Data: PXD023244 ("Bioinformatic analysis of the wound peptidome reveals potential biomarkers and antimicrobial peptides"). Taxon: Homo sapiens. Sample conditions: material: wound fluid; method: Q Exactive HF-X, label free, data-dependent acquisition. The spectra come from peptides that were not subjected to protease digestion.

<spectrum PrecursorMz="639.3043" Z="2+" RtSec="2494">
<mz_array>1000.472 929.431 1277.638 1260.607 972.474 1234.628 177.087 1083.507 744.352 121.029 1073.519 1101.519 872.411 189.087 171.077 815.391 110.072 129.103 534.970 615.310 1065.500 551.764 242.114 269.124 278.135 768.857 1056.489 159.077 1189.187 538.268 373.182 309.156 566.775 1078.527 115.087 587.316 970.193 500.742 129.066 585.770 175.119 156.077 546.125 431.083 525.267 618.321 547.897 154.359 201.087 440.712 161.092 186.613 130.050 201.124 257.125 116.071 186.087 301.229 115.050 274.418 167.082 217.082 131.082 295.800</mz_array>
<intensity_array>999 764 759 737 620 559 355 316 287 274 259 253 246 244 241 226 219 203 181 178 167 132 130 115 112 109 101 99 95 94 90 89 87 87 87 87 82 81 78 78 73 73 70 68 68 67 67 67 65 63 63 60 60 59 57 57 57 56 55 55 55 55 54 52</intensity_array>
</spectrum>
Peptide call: SERLEEAGGATSA 99%
Formula: C50H84N16O23
Theoretical neutral mass: 1276.5895 Da
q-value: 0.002
Residues whose order the peaks leave open: S1-E2, L4-E5, S12-A13
Interpreted peaks: 159.077 is y(2)-H2O, 177.087 is y(2), 186.087 is int(AGG), 189.087 is a(2), 217.082 is b(2), 257.125 is int(AGGA), 278.135 is y(3), 373.182 is b(3), 500.742 is b(10) 2+, 585.770 is b(12)-H2O 2+, 587.316 is a(5), 615.310 is b(5), 744.352 is b(6), 815.391 is b(7), 872.411 is b(8), 929.431 is b(9), 972.474 is a(10), 1000.472 is b(10), 1073.519 is a(11), 1083.507 is b(11)-H2O, 1101.519 is b(11)